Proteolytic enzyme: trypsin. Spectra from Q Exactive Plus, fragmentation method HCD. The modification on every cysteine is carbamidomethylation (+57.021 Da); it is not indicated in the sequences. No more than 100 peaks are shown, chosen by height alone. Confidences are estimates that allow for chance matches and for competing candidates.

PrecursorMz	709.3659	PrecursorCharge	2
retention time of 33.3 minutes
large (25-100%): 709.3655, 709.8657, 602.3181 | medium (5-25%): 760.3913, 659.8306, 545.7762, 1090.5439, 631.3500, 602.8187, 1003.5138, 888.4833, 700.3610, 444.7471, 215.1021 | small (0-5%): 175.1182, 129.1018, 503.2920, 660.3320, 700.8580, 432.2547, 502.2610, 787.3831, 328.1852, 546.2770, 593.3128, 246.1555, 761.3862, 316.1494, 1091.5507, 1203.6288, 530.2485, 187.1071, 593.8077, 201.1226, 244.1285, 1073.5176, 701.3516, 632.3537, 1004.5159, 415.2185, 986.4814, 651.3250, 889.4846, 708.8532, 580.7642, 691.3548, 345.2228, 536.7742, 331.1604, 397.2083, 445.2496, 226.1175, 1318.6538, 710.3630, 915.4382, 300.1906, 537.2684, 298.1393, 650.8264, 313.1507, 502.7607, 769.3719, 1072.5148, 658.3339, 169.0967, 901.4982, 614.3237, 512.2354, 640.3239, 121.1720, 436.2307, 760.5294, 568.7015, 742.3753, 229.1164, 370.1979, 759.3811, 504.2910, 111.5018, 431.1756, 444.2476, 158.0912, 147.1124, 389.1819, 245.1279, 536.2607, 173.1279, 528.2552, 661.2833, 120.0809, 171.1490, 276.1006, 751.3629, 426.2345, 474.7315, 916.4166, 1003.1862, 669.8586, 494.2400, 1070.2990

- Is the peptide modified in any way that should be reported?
  No, there is none to report.

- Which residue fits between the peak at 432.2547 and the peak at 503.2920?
  They sit 71.0373 apart, and that matches alanine (A) (residue mass 71.0371).

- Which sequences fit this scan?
  VDLSDKEQASVAR
Confidence in the match: confident

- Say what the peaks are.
  175.1182 y1 | 246.1555 y2 | 345.2228 y3 | 432.2547 y4 | 503.2920 y5 | 631.3500 y6 | 760.3913 y7 | 888.4833 y8 | 444.7471 y8++ | 1003.5138 y9 | 502.2610 y9++ | 1090.5439 y10 | 545.7762 y10++ | 1203.6288 y11 | 602.3181 y11++ | 1318.6538 y12 | 659.8306 y12++ | 215.1021 b2 | 328.1852 b3 | 415.2185 b4 | 530.2485 b5 | 658.3339 b6 | 787.3831 b7 | 915.4382 b8 | 986.4814 b9 | 158.0912 y1-NH3 | 614.3237 y6-NH3 | 742.3753 y7-H2O | 436.2307 y8-NH3++ | 536.7742 y10-H2O++ | 537.2684 y10-NH3++ | 593.3128 y11-H2O++ | 650.8264 y12-H2O++ | 397.2083 b4-H2O | 512.2354 b5-H2O | 640.3239 b6-H2O | 769.3719 b7-H2O | 528.2552 b10-H2O++ | 187.1071 a2 | 300.1906 a3 | 759.3811 a7 | 700.3610 precursor-H2O++ | 709.3655 precursor++ | 173.1279 int(LS-CO) | 201.1226 int(LS) | 229.1164 int(DL) | 244.1285 int(DK) | 298.1393 int(DLS-H2O) | 313.1507 int(SDK-H2O) | 316.1494 int(DLS) | 331.1604 int(SDK) | 431.1756 int(DLSD) | 445.2496 y8++ isotope | 502.7607 y9++ isotope | 504.2910 y5 isotope | 546.2770 y10++ isotope | 602.8187 y11++ isotope | 632.3537 y6 isotope | 651.3250 y12-H2O++ isotope | 660.3320 y12++ isotope | 700.8580 precursor-H2O++ isotope | 709.8657 precursor++ isotope | 710.3630 precursor++ 2nd isotope | 889.4846 y8 isotope | 1004.5159 y9 isotope | 1091.5507 y10 isotope

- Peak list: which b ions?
  b2, b3, b4, b5, b6, b7, b8 and b9.